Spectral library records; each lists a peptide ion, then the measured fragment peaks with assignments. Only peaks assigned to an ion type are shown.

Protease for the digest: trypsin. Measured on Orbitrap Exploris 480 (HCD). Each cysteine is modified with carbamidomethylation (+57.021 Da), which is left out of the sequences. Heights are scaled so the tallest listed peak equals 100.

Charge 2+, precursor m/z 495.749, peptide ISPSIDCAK
129.101 53 y1-18
147.111 35 y1
157.096 15 SP-28 internal
185.090 34 SP internal
200.137 20 y2-18
201.121 28 b2
218.147 100 y2
395.687 38 y7^2+
493.203 26 y4
606.287 27 y5
693.317 39 y6
790.372 34 y7
877.405 17 y8
Confidence in the match: confident

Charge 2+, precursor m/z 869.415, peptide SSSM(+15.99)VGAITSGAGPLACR
262.100 13 b3
391.124 24 b4-18
406.180 15 y3
409.137 19 b4
673.336 20 y6
744.378 14 y7
801.394 37 y8
888.429 37 y9
989.474 100 y10
1102.554 47 y11
1230.618 99 y13
1329.672 16 y14
Confidence in the match: confident

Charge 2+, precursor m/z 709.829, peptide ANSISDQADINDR
175.116 25 y1
186.085 41 b2
255.105 40 b3-18
273.114 37 b3
632.291 26 y5
703.326 23 y6
831.393 22 y7
1033.438 100 y9
Confidence in the match: confident